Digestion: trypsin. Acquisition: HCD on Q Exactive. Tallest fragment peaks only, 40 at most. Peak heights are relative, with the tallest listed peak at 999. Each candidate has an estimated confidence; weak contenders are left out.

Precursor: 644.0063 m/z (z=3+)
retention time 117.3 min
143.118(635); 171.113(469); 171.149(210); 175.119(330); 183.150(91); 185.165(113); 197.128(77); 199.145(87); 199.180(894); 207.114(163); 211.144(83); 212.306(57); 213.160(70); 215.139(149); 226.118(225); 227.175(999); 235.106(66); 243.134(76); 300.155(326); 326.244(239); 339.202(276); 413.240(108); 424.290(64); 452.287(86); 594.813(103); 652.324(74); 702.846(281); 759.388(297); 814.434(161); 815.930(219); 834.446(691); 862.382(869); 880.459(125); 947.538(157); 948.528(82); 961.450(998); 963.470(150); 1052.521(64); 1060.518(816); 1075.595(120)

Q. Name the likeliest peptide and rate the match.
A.
  GLEILTDMSRPVQLSDR (99%)

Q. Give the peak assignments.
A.
ion	m/z
a2	143.118
b2	171.113
y1	175.119
b3	300.155
b4	413.240
y10^2	594.813
y11^2	652.324
y12^2	702.846
y13^2	759.388
y7	814.434
y14^2	815.930
y15^2	880.459

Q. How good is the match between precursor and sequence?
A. Calculated m/z: 644.0069; error: -1.0 ppm.

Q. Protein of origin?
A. T-complex protein 1 subunit delta (Cct4, Q7TPB1), residues 144 to 160.

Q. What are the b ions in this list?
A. b2, b3 and b4.

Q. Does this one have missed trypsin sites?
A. No.